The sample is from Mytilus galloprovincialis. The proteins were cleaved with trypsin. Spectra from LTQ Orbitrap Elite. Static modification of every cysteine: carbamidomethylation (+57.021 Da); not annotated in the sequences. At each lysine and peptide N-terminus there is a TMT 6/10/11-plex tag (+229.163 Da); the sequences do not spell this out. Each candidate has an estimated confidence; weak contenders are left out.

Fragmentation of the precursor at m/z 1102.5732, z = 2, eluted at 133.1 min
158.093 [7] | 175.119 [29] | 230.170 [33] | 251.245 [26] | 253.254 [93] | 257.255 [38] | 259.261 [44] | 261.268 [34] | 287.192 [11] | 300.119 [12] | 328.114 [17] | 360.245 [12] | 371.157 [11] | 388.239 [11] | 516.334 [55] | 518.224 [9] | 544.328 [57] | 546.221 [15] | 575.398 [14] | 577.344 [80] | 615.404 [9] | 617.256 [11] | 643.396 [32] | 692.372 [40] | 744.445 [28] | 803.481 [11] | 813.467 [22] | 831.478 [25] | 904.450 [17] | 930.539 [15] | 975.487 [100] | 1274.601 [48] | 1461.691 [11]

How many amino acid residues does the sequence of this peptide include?
The peptide has 20 residues.

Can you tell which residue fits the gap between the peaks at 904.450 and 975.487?
A residue mass of 71.037, that of alanine (A), matches the observed gap of 71.037.

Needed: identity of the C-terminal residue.
Arginine, R.

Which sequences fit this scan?
GTGVVTSVPSDAPDDFAALR (confidence 0.99)

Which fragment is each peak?
975.487 [y9] | 577.344 [y5] | 544.328 [b4] | 516.334 [a4] | 1274.601 [y12] | 692.372 [y6] | 230.170 [intact tag] | 643.396 [b5] | 175.119 [y1] | 744.445 [b6] | 831.478 [b7] | 813.467 [b7-18] | 904.450 [y8] | 328.114 [internal PDD] | 546.221 [internal PDDFA] | 930.539 [b8] | 300.119 [internal PSD] | 360.245 [a2] | 371.157 [internal PSDA] | 617.256 [internal PDDFAA] | 803.481 [a7] | 287.192 [b1] | 388.239 [b2] | 615.404 [a5] | 158.093 [y1-17]

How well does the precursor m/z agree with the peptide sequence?
Calc. m/z 1102.5735, error -0.2 ppm.

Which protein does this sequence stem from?
leucine--tRNA ligase (MGAL_10B060990, A0A8B6HAP3), residues 412 to 431.